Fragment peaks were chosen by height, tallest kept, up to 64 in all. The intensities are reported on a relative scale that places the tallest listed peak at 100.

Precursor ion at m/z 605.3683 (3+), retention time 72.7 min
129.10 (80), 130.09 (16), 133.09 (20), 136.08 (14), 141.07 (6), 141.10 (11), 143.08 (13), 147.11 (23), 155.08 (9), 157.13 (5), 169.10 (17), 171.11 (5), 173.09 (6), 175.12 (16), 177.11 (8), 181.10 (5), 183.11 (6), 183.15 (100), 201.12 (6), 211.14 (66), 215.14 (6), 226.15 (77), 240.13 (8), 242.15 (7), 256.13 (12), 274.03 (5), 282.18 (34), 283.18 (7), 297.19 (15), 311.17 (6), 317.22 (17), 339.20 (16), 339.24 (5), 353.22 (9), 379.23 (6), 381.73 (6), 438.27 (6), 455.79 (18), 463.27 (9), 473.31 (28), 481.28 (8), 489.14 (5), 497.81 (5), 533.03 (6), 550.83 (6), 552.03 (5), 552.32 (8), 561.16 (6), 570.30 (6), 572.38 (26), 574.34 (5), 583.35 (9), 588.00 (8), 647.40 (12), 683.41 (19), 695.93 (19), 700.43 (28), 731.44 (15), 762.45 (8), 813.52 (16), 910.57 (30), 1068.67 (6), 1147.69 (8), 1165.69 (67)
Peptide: AAPLAPKPGTPLQVGVGLK (high, 99%)
PTMs: none
Elemental formula: C84H144N22O22
Calculated monoisotopic mass: 1813.0826 Da
Explained intensity: 54%
Bond coverage: 13 of 18
Neutral mass: 1813.083 Da
Residues the ladder does not order: P8-T10, G15-V16, G17-L18
Fragment ions:
* 147.11 = y1
* 317.22 = y3
* 473.31 = y5
* 572.38 = y6
* 700.43 = y7
* 813.52 = y8
* 910.57 = y9
* 455.79 = y9²⁺
* 1165.69 = y12
* 583.35 = y12²⁺
* 647.40 = y13²⁺
* 695.93 = y14²⁺
* 731.44 = y15²⁺
* 143.08 = b2
* 240.13 = b3
* 353.22 = b4
* 129.10 = y1-H2O
* 130.09 = y1-NH3
* 683.41 = y7-NH3
* 1147.69 = y12-H2O
* 574.34 = y12-H2O²⁺
* 256.13 = int PGT
* 282.18 = int APL
* 283.18 = int KPG
* 297.19 = int APK
* 339.20 = int PLQ
* 379.23 = int PLAP
* 438.27 = int PLQV
* 481.28 = int PKPGT

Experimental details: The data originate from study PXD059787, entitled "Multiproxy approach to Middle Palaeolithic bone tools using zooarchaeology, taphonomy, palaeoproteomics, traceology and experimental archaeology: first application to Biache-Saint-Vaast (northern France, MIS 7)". Cleavage enzyme: trypsin. The technique used to fragment the peptides was HCD.